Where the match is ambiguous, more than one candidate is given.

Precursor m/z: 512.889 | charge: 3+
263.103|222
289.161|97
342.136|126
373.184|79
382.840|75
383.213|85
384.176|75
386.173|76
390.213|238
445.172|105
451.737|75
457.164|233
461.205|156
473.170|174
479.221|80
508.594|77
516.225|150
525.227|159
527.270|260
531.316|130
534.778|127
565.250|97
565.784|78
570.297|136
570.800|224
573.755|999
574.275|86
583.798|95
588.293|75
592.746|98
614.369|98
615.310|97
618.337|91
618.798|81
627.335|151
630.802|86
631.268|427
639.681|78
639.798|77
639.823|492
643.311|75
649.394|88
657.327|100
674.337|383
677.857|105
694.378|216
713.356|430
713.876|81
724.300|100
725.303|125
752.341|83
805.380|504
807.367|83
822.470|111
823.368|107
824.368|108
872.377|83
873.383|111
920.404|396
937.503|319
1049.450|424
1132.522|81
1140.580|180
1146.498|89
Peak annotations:
- y2, 289.161
- y3, 390.213
- y4, 527.270
- y5, 674.337
- y6, 805.380
- y7, 920.404
- y8, 1049.450
- y8²⁺, 525.227
- y9, 1146.498
- y9²⁺, 573.755
- y10²⁺, 631.268
- y3-NH3, 373.184
- y8-H2O²⁺, 516.225
- y12-H2O²⁺, 724.300
- internal FD, 263.103
- internal PEDM, 473.170
Candidate sequences:
* AGFDPEDMFHTNR, probability 0.99
Molecular formula: C66H93N19O22S
Monoisotopic mass: 1535.6463 Da
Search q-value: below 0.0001
Neutral mass: 1535.645 Da
Order not shown by the fragments: A1-F3, N12-R13

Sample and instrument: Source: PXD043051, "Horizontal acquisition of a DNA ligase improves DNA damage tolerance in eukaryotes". The sample was sourced from Adineta vaga. Sample conditions: material: whole animal soluble protein extract. Cleavage enzyme: trypsin. MS used: timsTOF Pro.